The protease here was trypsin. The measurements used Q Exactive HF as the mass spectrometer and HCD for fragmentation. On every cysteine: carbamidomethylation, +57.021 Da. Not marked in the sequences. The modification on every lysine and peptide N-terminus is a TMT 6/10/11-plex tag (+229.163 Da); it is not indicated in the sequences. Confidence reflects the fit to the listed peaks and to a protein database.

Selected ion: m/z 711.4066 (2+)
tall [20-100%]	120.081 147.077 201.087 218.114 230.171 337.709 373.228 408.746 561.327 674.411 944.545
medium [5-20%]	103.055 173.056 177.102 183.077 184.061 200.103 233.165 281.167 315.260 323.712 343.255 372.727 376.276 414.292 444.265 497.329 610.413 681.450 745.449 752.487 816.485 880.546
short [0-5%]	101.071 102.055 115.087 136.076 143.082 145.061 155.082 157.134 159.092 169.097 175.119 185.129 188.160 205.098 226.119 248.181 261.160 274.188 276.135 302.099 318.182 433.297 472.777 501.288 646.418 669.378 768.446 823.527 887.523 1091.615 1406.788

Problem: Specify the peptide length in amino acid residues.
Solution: Length: 12 residues.

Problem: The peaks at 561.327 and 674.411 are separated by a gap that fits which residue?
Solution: Difference 113.084, in line with leucine or isoleucine (L/I) (residue mass 113.084).

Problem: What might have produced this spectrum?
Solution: LAM[Oxidation]IAAAGFLAQ
Match confidence: 99%

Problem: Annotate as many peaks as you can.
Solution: 147.077 (y1), 218.114 (y2), 343.255 (b1), 414.292 (b2), 561.327 (b3), 674.411 (b4), 745.449 (b5), 816.485 (b6), 887.523 (b7), 944.545 (b8), 1091.615 (b9), 200.103 (y2-H2O), 201.087 (y2-NH3), 497.329 (b3-CH4SO), 610.413 (b4-CH4SO), 681.450 (b5-CH4SO), 752.487 (b6-CH4SO), 823.527 (b7-CH4SO), 880.546 (b8-CH4SO), 315.260 (a1), 646.418 (a4), 115.087 (internal AA-CO), 143.082 (internal AA), 157.134 (internal IA-CO), 177.102 (internal GF-CO), 185.129 (internal IA), 205.098 (internal GF), 233.165 (internal FL-CO), 261.160 (internal FL), 276.135 (internal AGF), 318.182 (internal GFL), 101.071 (immonium Q), 120.081 (immonium F), 230.171 (intact tag)